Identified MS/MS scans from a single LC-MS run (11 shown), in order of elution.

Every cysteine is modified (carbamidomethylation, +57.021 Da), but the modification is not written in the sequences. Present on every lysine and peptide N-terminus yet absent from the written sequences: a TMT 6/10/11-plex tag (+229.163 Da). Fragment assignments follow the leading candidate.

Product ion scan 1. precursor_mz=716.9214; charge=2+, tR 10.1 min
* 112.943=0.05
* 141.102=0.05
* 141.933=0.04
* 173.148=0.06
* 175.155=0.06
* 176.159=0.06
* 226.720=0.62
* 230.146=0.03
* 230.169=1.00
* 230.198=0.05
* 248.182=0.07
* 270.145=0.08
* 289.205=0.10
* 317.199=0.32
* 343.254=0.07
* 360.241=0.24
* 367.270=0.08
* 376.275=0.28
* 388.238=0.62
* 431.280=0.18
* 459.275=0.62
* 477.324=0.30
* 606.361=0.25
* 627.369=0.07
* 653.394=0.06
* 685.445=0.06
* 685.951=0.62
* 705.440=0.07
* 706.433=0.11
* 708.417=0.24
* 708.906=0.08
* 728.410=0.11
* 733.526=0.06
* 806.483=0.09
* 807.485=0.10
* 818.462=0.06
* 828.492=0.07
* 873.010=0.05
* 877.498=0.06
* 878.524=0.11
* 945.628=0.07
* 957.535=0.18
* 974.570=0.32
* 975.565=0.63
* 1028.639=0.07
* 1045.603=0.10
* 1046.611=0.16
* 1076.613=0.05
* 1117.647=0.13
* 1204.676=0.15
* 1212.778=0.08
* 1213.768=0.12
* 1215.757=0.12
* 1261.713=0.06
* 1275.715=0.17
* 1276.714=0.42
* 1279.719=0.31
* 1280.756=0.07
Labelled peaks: 376.275: y_1+ | 477.324: y_2+ | 606.361: y_3+ | 705.440: y_4+ | 806.483: y_5+ | 877.498: y_6+ | 974.570: y_7+ | 1045.603: y_8+ | 317.199: b_1+ | 388.238: b_2+ | 459.275: b_3+ | 627.369: b_5+ | 728.410: b_6+ | 957.535: y_7-NH3+ | 289.205: a_1+ | 360.241: a_2+ | 431.280: a_3+ | 708.417: precursor-NH3++ | 270.145: internal-PAT | 230.169: tag ion
Candidate sequences:
1. SAAPATVETK - 99%

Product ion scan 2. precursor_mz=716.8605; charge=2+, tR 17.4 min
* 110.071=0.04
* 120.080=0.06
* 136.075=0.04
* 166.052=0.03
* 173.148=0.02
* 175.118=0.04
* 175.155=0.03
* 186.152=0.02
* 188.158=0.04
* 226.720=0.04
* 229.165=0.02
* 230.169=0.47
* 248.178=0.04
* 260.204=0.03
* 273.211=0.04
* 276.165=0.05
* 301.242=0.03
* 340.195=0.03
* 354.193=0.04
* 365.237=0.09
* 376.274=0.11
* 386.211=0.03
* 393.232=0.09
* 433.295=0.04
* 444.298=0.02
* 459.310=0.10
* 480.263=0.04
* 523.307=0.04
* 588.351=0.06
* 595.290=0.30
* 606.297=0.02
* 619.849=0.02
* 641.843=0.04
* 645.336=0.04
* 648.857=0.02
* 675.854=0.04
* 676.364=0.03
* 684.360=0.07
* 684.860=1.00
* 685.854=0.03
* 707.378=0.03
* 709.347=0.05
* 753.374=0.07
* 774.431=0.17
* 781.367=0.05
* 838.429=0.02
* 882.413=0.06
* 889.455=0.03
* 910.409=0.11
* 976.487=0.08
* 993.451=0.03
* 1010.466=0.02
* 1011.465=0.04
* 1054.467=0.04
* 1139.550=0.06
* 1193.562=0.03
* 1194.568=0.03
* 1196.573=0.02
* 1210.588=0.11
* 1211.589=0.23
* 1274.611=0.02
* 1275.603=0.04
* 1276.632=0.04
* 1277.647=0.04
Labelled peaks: 376.274: y_1+ | 523.307: y_2+ | 838.429: y_4+ | 393.232: b_1+ | 480.263: b_2+ | 595.290: b_3+ | 781.367: b_4+ | 910.409: b_5+ | 459.310: y_2-CH4SO+ | 588.351: y_3-CH4SO+ | 774.431: y_4-CH4SO+ | 889.455: y_5-CH4SO+ | 976.487: y_6-CH4SO+ | 993.451: b_6-CH4SO+ | 365.237: a_1+ | 753.374: a_4+ | 882.413: a_5+ | 684.860: precursor-CH4SO++ | 136.075: Imm-Y | 230.169: tag ion
Candidate sequences:
1. YSDWEM[Oxidation]K - 99%

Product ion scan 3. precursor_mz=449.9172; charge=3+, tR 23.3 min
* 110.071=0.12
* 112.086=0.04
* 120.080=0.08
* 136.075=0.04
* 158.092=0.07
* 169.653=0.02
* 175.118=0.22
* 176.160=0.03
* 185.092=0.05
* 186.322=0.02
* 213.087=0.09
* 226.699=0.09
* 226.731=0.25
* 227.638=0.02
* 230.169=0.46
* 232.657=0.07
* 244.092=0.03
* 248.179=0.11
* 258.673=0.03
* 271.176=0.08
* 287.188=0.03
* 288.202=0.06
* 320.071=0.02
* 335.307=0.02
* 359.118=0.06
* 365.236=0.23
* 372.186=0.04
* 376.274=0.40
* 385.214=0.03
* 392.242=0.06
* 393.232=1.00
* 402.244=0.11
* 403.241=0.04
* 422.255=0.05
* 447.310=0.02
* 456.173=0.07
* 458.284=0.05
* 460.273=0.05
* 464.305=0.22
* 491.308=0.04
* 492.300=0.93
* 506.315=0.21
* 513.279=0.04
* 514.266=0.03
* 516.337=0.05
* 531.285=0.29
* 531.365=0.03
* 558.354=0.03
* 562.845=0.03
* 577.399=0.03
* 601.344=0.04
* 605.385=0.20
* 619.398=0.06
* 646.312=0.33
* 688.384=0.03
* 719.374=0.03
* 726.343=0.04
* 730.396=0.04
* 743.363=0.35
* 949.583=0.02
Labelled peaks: 175.118: y_1+ | 288.202: y_2+ | 402.244: y_3+ | 531.285: y_4+ | 646.312: y_5+ | 743.363: y_6+ | 372.186: y_6++ | 393.232: b_1+ | 492.300: b_2+ | 605.385: b_3+ | 158.092: y_1-NH3+ | 271.176: y_2-NH3+ | 385.214: y_3-NH3+ | 513.279: y_4-H2O+ | 726.343: y_6-NH3+ | 365.236: a_1+ | 464.305: a_2+ | 185.092: internal-PD-CO | 213.087: internal-PD | 244.092: internal-EN | 359.118: internal-DEN | 456.173: internal-PDEN | 112.086: Imm-R-NH3 | 136.075: Imm-Y | 230.169: tag ion | 403.241: y_3+ 13C
Candidate sequences:
1. YVLPDENLR - 99%

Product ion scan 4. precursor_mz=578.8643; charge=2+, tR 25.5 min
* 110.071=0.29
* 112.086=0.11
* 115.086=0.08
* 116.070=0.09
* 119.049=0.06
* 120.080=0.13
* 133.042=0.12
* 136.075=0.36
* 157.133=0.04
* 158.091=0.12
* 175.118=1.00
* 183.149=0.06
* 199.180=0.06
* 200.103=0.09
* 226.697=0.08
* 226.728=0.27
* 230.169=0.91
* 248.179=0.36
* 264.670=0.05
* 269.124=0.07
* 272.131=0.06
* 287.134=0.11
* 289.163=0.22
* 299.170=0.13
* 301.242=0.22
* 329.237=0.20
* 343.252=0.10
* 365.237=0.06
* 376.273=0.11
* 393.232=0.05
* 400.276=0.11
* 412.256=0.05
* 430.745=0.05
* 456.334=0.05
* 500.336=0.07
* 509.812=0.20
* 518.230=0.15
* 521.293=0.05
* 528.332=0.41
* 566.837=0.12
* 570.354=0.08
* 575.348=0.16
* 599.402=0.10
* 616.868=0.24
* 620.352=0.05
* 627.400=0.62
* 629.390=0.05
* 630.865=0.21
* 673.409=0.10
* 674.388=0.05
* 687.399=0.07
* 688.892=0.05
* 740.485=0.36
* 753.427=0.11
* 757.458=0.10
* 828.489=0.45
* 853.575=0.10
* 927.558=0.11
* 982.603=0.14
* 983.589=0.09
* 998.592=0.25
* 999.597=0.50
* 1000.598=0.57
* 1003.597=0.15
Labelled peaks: 175.118: y_1+ | 629.390: y_5+ | 757.458: y_6+ | 828.489: y_7+ | 329.237: b_1+ | 400.276: b_2+ | 528.332: b_3+ | 627.400: b_4+ | 740.485: b_5+ | 853.575: b_6+ | 982.603: b_7+ | 158.091: y_1-NH3+ | 287.134: y_2-NH3+ | 301.242: a_1+ | 500.336: a_3+ | 599.402: a_4+ | 570.354: precursor-NH3++ | 299.170: internal-AQV | 412.256: internal-AQVL | 112.086: Imm-R-NH3 | 230.169: tag ion | 983.589: b_7+ 13C
Candidate sequences:
1. VAQVLLER - 99%

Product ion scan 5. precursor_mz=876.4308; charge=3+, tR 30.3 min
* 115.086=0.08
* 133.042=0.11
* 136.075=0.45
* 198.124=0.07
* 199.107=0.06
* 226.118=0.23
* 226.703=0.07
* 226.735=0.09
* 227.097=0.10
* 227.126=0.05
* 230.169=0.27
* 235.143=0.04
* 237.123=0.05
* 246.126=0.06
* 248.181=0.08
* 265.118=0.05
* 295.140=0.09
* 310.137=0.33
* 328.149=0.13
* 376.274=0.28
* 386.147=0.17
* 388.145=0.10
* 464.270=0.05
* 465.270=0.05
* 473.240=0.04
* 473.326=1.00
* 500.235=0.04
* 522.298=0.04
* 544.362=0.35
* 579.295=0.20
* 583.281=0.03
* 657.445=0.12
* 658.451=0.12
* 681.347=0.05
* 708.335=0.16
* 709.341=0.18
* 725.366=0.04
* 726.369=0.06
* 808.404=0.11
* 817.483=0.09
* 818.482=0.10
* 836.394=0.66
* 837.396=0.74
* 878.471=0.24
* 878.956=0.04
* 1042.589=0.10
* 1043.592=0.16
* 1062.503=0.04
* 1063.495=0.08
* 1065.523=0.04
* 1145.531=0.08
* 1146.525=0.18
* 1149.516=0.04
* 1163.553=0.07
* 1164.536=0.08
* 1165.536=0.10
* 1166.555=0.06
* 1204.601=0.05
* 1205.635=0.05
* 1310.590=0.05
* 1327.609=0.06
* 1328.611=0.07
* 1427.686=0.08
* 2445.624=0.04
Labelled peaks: 376.274: y_1+ | 473.326: y_2+ | 544.362: y_3+ | 657.445: y_4+ | 817.483: y_5+ | 1042.589: y_7+ | 464.270: b_2+ | 579.295: b_3+ | 708.335: b_4+ | 836.394: b_5+ | 1062.503: b_7+ | 1145.531: b_8-H2O+ | 1146.525: b_8-NH3+ | 808.404: a_5+ | 198.124: internal-QP-CO | 199.107: internal-PE-CO | 226.118: internal-QP | 227.097: internal-PE | 237.123: internal-TY-CO | 265.118: internal-TY | 310.137: internal-PET-H2O | 328.149: internal-PET | 386.147: internal-CPQ | 133.042: Imm-C(cam) | 136.075: Imm-Y | 230.169: tag ion
Candidate sequences:
1. SFDEQPETYVCPQCIAPK - 99%

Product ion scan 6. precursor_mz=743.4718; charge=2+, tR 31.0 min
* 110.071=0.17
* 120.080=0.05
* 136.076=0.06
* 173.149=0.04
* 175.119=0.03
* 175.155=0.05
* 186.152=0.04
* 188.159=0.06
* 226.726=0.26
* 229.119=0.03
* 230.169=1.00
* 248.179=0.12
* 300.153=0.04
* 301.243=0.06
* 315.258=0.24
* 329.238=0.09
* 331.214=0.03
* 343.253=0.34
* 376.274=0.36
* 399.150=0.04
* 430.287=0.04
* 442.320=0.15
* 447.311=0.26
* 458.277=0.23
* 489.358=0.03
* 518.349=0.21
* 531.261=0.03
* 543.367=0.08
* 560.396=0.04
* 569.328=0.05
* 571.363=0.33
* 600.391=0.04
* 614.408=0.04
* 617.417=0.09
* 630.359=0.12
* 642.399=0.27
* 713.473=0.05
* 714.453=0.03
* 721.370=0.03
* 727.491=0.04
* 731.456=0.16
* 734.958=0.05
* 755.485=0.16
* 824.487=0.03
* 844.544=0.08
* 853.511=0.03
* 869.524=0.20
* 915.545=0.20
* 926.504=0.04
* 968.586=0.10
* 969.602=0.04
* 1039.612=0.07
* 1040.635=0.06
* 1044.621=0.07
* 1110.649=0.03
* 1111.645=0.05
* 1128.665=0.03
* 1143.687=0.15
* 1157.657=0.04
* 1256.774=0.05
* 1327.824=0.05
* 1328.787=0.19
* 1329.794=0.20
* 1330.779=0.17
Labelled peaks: 376.274: y_1+ | 447.311: y_2+ | 518.349: y_3+ | 617.417: y_4+ | 731.456: y_5+ | 844.544: y_6+ | 1044.621: y_8+ | 1143.687: y_9+ | 343.253: b_1+ | 442.320: b_2+ | 571.363: b_3+ | 642.399: b_4+ | 755.485: b_5+ | 869.524: b_6+ | 968.586: b_7+ | 430.287: y_2-NH3+ | 600.391: y_4-NH3+ | 315.258: a_1+ | 543.367: a_3+ | 614.408: a_4+ | 727.491: a_5+ | 734.958: precursor-NH3++ | 229.119: internal-VE | 300.153: internal-VEA | 230.169: tag ion | 969.602: b_7+ 13C
Candidate sequences:
1. IVEAINVAAK - 99%

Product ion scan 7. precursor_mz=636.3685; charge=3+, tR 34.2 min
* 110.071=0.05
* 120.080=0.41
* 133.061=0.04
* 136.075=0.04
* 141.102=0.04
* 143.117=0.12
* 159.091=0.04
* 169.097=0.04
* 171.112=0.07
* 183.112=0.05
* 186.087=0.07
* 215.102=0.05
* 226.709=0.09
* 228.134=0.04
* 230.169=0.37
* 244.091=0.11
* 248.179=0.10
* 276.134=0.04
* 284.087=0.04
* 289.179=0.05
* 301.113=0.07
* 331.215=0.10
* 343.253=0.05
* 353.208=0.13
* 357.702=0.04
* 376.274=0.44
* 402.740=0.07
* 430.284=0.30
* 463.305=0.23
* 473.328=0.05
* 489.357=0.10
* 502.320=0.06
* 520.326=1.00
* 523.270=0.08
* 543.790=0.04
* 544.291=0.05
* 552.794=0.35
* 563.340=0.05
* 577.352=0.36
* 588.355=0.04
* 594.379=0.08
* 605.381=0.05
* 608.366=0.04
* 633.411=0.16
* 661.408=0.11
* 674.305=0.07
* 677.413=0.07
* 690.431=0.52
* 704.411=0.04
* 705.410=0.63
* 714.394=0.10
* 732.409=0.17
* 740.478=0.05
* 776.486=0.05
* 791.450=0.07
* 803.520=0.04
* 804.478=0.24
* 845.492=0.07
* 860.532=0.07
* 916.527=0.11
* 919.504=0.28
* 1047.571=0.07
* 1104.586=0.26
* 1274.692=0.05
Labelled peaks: 376.274: y_1+ | 463.305: y_2+ | 520.326: y_3+ | 633.411: y_4+ | 690.431: y_5+ | 803.520: y_6+ | 860.532: y_7+ | 331.215: b_1+ | 430.284: b_2+ | 577.352: b_3+ | 705.410: b_4+ | 804.478: b_5+ | 919.504: b_6+ | 1047.571: b_7+ | 1104.586: b_8+ | 1274.692: b_10+ | 502.320: y_3-H2O+ | 677.413: a_4+ | 776.486: a_5+ | 143.117: internal-GL-CO | 171.112: internal-GL | 186.087: internal-QG | 215.102: internal-VD | 228.134: internal-QV | 244.091: internal-DQ | 276.134: internal-FQ | 301.113: internal-DQG | 120.080: Imm-F | 230.169: tag ion
Candidate sequences:
1. TVFQVDQGLGIGSK - 99%

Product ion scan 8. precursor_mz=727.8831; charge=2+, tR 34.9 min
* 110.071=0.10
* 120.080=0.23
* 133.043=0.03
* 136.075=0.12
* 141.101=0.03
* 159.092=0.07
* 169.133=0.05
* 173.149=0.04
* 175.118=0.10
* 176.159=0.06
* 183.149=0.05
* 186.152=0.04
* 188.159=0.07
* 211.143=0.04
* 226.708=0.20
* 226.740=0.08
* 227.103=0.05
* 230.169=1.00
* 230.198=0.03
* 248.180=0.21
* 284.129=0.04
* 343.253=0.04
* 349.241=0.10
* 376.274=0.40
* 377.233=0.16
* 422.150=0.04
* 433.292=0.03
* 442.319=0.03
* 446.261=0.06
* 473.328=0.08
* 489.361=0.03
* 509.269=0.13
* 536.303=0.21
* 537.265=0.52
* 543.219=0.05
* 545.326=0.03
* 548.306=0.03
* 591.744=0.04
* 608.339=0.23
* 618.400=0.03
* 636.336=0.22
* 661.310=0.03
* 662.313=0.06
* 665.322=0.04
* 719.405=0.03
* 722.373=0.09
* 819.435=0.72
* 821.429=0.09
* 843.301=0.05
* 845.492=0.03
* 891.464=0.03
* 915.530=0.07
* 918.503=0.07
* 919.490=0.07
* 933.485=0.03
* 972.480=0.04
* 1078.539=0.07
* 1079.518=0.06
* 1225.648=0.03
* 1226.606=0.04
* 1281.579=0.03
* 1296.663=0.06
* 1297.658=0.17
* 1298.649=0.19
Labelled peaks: 376.274: y_1+ | 536.303: y_2+ | 722.373: y_3+ | 819.435: y_4+ | 918.503: y_5+ | 1078.539: y_6+ | 377.233: b_1+ | 537.265: b_2+ | 636.336: b_3+ | 349.241: a_1+ | 509.269: a_2+ | 608.339: a_3+ | 120.080: Imm-F | 133.043: Imm-C(cam) | 159.092: Imm-W | 230.169: tag ion
Candidate sequences:
1. FCVPWCK - 99%

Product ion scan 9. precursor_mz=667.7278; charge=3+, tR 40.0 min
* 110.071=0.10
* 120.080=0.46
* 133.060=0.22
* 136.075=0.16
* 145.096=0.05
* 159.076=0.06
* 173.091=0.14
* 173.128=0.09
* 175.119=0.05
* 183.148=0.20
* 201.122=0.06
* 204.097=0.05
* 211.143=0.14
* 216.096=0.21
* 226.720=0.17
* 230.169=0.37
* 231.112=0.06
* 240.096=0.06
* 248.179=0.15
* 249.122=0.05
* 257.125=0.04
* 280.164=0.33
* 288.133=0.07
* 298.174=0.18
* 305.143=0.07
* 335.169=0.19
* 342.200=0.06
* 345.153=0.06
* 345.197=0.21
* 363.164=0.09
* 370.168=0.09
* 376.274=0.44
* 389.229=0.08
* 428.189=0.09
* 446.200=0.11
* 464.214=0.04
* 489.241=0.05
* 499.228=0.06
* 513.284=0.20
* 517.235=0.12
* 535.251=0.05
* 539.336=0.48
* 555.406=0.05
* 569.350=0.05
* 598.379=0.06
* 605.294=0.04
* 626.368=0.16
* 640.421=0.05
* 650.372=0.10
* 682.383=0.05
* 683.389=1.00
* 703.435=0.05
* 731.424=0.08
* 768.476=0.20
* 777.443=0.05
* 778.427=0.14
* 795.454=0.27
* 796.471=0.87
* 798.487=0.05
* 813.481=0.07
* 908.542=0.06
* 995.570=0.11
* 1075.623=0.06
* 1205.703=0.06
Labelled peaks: 376.274: y_1+ | 539.336: y_2+ | 795.454: y_4+ | 908.542: y_5+ | 995.570: y_6+ | 1205.703: y_8+ | 345.197: b_1+ | 513.284: b_3+ | 626.368: b_4+ | 683.389: b_5+ | 796.471: b_6+ | 650.372: y_3-NH3+ | 777.443: y_4-H2O+ | 778.427: y_4-NH3+ | 1075.623: b_9-H2O+ | 598.379: a_4+ | 768.476: a_6+ | 173.128: internal-LS-CO | 183.148: internal-IP-CO | 201.122: internal-LS | 211.143: internal-IP | 257.125: internal-QQ | 280.164: internal-PLS-H2O | 298.174: internal-PLS | 136.075: Imm-Y | 230.169: tag ion
Candidate sequences:
1. DPAIGIPLSIQQYK - 99%

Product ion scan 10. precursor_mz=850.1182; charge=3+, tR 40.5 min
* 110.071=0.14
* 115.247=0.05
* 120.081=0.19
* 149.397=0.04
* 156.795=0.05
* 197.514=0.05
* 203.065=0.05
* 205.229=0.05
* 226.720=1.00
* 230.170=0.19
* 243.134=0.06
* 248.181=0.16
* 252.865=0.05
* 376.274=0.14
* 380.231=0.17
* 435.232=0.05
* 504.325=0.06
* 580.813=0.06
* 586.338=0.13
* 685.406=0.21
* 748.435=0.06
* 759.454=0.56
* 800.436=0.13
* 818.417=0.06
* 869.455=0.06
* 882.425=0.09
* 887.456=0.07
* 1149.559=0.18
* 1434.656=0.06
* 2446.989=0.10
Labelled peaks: 376.274: y_1+ | 504.325: y_2+ | 759.454: y_5+ | 380.231: y_5++ | 586.338: b_4+ | 685.406: b_5+ | 800.436: b_6+ | 887.456: b_7+ | 1149.559: b_9+ | 869.455: b_7-H2O+ | 203.065: internal-DS | 243.134: internal-LE | 120.081: Imm-F | 230.170: tag ion
Candidate sequences:
1. TSPAVDSFDVDALEIPGTQK - 90%

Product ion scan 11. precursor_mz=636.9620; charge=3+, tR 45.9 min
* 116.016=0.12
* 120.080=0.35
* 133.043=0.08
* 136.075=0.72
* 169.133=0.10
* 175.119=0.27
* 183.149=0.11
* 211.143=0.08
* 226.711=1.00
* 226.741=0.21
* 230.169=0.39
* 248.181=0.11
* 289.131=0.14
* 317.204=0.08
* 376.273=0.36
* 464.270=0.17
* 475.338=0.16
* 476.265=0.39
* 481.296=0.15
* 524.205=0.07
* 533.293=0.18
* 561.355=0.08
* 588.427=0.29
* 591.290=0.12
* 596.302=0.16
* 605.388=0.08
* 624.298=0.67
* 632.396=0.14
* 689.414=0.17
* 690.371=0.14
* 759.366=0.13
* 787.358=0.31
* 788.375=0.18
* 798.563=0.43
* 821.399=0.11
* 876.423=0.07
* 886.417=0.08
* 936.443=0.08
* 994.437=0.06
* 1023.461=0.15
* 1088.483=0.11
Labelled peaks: 175.119: y_1+ | 476.265: y_4+ | 591.290: y_5+ | 690.371: y_6+ | 821.399: y_7+ | 936.443: y_8+ | 1023.461: y_9+ | 317.204: b_1+ | 464.270: b_2+ | 624.298: b_3+ | 787.358: b_4+ | 886.417: b_5+ | 1088.483: b_7+ | 289.131: y_2-NH3+ | 596.302: a_3+ | 759.366: a_4+ | 120.080: Imm-F | 133.043: Imm-C(cam) | 136.075: Imm-Y | 230.169: tag ion
Candidate sequences:
1. SFCYVSDMVDGLMR - 99%

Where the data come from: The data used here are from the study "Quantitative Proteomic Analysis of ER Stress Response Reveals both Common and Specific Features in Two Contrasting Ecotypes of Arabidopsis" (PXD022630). Source species: Arabidopsis thaliana. The sample was digested using trypsin. Acquisition: HCD on Q Exactive.